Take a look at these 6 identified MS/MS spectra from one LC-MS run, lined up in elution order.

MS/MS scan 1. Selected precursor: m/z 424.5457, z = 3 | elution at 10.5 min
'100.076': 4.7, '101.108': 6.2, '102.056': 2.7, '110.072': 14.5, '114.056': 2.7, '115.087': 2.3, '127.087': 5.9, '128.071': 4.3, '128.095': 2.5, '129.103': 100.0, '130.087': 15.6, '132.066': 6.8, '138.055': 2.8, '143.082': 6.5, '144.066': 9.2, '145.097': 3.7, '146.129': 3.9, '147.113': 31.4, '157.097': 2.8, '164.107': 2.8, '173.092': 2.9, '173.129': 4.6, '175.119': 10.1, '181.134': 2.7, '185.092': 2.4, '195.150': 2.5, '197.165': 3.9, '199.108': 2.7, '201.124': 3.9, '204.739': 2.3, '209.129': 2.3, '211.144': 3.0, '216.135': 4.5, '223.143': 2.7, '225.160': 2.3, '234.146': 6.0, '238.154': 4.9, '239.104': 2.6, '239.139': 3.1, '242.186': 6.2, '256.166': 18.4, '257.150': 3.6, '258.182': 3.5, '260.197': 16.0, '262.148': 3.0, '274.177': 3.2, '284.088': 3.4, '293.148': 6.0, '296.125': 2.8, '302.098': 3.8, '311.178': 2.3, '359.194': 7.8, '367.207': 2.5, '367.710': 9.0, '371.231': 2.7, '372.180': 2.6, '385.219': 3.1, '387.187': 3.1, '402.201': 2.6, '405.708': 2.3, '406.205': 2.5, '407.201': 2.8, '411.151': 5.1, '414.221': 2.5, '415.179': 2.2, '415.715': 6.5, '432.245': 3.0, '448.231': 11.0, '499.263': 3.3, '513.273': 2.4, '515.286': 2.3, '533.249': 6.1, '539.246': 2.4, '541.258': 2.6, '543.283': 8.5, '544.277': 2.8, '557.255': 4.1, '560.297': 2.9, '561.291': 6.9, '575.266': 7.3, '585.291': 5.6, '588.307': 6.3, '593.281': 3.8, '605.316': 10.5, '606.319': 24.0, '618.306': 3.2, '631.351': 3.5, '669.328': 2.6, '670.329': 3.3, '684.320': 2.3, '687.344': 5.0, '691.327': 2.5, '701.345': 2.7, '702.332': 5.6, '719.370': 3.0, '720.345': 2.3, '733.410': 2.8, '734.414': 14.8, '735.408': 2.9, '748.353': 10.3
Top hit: REVNSTHWSR, 0.90
Elemental formula: C53H82N20O17
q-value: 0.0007
Fragment annotation: 102.056 immonium E; 110.072 immonium H; 175.119 y1; 262.148 y2; 293.148 y4 2+; 367.207 b3-H2O; 385.219 b3; 387.187 y6 2+; 448.231 y3; 499.263 b4; 585.291 y4; 669.328 b6-H2O; 687.344 b6

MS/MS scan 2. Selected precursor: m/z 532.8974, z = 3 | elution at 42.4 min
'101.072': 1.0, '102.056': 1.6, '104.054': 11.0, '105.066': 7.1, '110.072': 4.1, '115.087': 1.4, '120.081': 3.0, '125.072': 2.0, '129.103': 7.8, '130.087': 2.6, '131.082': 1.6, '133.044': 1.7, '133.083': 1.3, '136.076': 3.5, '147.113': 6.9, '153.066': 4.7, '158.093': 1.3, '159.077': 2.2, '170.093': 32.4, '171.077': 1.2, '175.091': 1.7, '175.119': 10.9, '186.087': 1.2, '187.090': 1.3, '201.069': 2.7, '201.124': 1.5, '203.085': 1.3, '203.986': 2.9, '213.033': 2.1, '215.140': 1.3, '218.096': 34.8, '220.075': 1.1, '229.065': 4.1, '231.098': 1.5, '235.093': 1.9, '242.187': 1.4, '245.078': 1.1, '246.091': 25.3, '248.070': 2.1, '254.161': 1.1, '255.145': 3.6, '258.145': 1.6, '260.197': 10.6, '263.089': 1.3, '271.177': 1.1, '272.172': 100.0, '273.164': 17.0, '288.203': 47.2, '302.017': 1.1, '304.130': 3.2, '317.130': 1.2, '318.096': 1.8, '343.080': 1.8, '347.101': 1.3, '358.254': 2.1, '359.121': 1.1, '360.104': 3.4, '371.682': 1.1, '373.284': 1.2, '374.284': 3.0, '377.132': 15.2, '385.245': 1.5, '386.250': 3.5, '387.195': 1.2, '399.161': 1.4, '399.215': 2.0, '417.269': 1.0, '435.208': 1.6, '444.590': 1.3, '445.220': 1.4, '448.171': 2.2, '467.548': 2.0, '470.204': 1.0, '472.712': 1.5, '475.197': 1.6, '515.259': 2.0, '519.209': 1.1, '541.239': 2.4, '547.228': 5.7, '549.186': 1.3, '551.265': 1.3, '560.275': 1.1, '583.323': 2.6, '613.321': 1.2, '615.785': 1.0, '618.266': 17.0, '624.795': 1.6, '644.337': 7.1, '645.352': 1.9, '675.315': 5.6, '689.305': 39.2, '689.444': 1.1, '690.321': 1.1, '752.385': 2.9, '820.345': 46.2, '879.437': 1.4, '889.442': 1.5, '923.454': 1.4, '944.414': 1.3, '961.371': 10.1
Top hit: SC[Carbamidomethyl]TEETHGFIC[Carbamidomethyl]QK, 0.90
Elemental formula: C65H101N19O24S2
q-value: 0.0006
Fragment annotation: 101.072 immonium Q; 102.056 immonium E; 110.072 immonium H; 120.081 immonium F; 129.103 y1-H2O; 130.087 y1-NH3; 133.044 immonium C(cam); 147.113 y1; 220.075 a2; 248.070 b2; 258.145 y2-NH3; 435.208 y3; 445.220 y7 2+; 551.265 y9-H2O 2+; 560.275 y9 2+; 615.785 y10-H2O 2+; 624.795 y10 2+; 675.315 y11 2+; 752.385 y6; 889.442 y7
Likely interfering peptide: NMMAAC[Carbamidomethyl]DPR/2 at m/z 533.22, with 175.119 y1; 246.091 b2; 272.172 y2; 377.132 b3; 448.171 b4; 519.209 b5; 689.305 y6; 820.345 y7

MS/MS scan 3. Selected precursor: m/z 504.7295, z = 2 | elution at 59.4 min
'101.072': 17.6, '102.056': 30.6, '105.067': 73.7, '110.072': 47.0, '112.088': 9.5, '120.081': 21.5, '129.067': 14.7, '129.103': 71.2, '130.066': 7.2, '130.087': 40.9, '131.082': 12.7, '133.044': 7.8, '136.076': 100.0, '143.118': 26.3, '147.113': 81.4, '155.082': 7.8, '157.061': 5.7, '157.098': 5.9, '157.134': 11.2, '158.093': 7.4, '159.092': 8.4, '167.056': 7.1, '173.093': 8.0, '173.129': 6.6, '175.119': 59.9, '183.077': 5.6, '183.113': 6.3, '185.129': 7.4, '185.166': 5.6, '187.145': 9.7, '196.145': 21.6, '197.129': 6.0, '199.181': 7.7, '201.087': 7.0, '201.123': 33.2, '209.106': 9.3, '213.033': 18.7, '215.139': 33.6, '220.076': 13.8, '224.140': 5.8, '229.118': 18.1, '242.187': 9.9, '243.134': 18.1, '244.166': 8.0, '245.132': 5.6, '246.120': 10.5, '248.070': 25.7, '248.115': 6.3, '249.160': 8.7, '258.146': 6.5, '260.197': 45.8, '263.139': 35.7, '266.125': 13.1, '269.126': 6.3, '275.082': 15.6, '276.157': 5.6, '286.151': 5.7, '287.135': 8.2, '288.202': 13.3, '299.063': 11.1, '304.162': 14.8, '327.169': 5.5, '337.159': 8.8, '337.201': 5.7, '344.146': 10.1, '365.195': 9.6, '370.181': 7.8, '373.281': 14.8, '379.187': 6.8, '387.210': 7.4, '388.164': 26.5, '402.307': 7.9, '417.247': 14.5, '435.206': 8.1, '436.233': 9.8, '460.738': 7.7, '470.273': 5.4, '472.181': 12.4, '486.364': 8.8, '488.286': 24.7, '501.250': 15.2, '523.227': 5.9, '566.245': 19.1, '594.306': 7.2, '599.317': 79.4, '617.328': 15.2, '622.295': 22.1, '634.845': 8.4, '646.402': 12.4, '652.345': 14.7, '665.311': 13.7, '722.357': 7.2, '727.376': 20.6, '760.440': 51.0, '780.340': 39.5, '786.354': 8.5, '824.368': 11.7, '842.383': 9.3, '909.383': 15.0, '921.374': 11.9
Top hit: VEDVMMER, 0.90
Elemental formula: C40H69N11O15S2
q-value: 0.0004
Fragment annotation: 102.056 immonium E; 112.088 immonium R-NH3; 158.093 y1-NH3; 175.119 y1; 201.123 a2; 229.118 b2; 286.151 y2-H2O; 287.135 y2-NH3; 304.162 y2; 344.146 b3; 435.206 y3; 566.245 y4; 665.311 y5; 780.340 y6; 909.383 y7
Likely interfering peptide: SC[Carbamidomethyl]NC[Carbamidomethyl]LLLK/2 at m/z 504.25, with 147.113 y1; 248.070 b2; 260.197 y2; 373.281 y3; 486.364 y4; 646.402 y5; 760.440 y6

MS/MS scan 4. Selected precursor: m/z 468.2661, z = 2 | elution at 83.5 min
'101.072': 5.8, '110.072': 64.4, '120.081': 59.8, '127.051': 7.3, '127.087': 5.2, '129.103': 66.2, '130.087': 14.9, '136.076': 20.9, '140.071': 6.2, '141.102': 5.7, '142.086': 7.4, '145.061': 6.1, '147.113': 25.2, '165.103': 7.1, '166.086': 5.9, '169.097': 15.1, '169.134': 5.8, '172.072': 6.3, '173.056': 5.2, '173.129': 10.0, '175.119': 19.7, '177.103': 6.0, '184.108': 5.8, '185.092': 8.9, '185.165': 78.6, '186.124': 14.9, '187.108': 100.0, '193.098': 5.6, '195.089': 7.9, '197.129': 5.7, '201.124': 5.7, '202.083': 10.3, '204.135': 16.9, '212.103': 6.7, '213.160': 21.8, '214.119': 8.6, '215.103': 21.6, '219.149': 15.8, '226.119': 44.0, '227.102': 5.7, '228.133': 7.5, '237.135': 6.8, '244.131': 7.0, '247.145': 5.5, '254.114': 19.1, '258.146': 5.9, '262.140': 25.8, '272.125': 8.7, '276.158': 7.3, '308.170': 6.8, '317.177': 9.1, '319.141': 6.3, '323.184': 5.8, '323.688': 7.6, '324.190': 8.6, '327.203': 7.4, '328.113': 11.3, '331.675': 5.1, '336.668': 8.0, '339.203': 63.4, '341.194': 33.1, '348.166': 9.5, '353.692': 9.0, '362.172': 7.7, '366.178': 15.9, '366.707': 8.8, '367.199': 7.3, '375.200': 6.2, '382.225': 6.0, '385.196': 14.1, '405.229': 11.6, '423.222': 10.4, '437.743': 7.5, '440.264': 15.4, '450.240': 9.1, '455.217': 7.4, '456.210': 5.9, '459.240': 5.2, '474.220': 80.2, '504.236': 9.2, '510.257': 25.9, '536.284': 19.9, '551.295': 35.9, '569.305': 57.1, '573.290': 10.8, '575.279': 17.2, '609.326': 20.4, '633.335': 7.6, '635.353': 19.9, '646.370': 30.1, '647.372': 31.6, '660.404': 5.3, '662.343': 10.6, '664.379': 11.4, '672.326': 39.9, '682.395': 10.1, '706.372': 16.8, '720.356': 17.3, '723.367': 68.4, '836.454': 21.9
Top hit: VLNVSFEK, 0.99
Elemental formula: C43H70N10O13
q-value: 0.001
Fragment annotation: 120.081 immonium F; 129.103 y1-H2O; 130.087 y1-NH3; 147.113 y1; 185.165 a2; 213.160 b2; 258.146 y2-H2O; 276.158 y2; 327.203 b3; 423.222 y3; 510.257 y4; 609.326 y5; 723.367 y6; 836.454 y7
Likely interfering peptide: DVFVPDDK/2 at m/z 467.73, with 215.103 b2; 262.140 y2; 362.172 b3; 474.220 y4; 573.290 y5; 720.356 y6

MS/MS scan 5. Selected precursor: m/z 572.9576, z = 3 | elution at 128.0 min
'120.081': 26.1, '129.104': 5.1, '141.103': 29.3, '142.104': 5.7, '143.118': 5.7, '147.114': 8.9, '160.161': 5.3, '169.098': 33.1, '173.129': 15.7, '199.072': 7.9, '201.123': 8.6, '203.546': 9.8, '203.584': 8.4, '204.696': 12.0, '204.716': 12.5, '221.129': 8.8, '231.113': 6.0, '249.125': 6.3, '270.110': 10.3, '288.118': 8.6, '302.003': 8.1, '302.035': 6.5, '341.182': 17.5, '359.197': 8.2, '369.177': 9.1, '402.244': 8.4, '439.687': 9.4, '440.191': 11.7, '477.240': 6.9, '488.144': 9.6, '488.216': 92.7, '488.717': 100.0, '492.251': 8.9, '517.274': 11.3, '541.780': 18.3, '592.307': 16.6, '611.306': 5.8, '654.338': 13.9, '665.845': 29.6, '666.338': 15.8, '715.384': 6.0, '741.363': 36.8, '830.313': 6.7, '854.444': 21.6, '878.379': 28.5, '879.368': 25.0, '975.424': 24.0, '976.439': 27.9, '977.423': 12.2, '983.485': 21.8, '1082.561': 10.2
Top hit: ESAVFTVELSHDNIR, 0.99
Elemental formula: C74H117N21O26
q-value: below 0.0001
Fragment annotation: 120.081 immonium F; 199.072 b2-H2O; 270.110 b3-H2O; 288.118 b3; 369.177 b4-H2O; 402.244 y3; 492.251 y8 2+; 517.274 y4; 541.780 y9 2+; 592.307 y10 2+; 654.338 y5; 665.845 y11 2+; 715.384 y12 2+; 741.363 y6; 854.444 y7; 983.485 y8; 1082.561 y9

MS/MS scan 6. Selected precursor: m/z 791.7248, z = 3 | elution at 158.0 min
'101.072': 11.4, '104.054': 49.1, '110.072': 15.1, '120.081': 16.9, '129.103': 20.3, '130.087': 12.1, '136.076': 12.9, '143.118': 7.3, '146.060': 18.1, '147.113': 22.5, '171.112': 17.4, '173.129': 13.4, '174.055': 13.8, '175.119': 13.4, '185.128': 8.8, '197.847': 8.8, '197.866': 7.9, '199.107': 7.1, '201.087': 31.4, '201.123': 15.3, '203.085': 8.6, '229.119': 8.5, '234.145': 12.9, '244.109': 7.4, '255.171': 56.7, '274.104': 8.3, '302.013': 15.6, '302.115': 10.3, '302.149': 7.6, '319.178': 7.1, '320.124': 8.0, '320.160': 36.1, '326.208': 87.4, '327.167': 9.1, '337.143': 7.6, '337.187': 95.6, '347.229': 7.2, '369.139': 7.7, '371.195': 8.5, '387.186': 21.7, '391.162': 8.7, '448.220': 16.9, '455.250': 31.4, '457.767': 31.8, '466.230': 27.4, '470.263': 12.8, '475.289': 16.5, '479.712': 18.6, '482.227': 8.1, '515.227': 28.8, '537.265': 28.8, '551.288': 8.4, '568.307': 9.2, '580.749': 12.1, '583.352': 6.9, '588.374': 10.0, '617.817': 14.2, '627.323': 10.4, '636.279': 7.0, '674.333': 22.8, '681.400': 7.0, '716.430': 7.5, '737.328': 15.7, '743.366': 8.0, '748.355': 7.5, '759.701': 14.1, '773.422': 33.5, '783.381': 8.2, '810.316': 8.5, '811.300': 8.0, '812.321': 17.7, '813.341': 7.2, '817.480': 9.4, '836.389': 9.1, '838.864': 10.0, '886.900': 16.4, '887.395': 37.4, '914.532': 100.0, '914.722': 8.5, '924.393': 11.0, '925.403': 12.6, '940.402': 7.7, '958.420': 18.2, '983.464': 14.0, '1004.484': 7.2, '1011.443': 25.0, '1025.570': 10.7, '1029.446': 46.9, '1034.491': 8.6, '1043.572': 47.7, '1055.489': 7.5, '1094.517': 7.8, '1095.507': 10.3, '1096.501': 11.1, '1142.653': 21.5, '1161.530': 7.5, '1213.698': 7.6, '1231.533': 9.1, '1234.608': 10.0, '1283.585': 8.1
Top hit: QAEGLSEDGAAMAVEPTQIQLSK, 0.99
Elemental formula: C99H165N27O38S
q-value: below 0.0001
Fragment annotation: 101.072 a1; 104.054 immonium M; 129.103 y1-H2O; 130.087 y1-NH3; 147.113 y1; 234.145 y2; 327.167 int(PTQ); 347.229 y3; 369.139 b4-NH3; 371.195 int(AEGL); 387.186 int(EGLS); 457.767 y8 2+; 475.289 y4; 482.227 b5-NH3; 568.307 int(PTQIQ); 588.374 y5; 716.430 y6; 813.341 b8-NH3; 817.480 y7; 914.532 y8; 940.402 b10-H2O; 958.420 b10; 1011.443 b11-H2O; 1025.570 y9-H2O; 1029.446 b11; 1043.572 y9; 1142.653 y10; 1213.698 y11; 1231.533 b13

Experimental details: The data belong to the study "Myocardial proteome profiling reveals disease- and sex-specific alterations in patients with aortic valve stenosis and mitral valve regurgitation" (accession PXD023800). The sample analysed here came from Homo sapiens. Left ventricular myocardial biopsies from patients with aortic valve stenosis, mitral valve regurgitation and healthy donor hearts were profiled by label-free proteomics to find disease- and sex-specific protein changes. Individual samples were measured on an Orbitrap Fusion, and a pooled reference peptide mix from all groups was measured on a Q Exactive HF-X. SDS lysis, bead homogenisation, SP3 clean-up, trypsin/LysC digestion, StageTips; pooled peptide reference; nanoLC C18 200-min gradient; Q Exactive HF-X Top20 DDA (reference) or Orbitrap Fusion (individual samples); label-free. Conditions of this sample: run type: pooled QC; method: Q Exactive HF-X, label-free data-dependent acquisition, unfractionated. The sample was digested using trypsin. The method of fragmentation was HCD.